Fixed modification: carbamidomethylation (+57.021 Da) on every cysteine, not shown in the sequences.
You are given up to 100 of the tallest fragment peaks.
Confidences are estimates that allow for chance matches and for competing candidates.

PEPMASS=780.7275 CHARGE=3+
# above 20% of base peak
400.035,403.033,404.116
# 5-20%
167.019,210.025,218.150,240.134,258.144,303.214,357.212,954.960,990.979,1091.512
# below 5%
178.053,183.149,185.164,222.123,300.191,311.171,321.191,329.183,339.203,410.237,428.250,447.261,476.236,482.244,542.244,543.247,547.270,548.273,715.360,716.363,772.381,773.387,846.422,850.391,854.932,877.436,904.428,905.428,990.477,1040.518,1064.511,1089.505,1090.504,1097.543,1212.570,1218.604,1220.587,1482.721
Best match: LVTCSAPTGIKN[+0.9840]GYMTINDKR
Probability: 90%
Molecular formula: C99H166N28O33S2; Matched intensity: 7%; Source protein: Beta-2-glycoprotein 1 (APOH, C0H7U1); Species: Salmo salar; Precursor neutral mass: 2339.161 Da; Order not shown by the fragments: L1-V2, T3-A6, P7-K11, Y14-D19, K20-R21
Marked peaks:
303.214 y2+ +KR
1040.518 y8+
1097.543 y9+ +G
1212.570 y10+ +N[+0.9840]
854.932 y15++
1064.511 y19++
846.422 y15-NH3++
185.164 a2+

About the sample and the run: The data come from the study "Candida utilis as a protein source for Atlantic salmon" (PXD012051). Derived from Salmo salar. Proteins were digested with trypsin. The measurements were made on Q Exactive.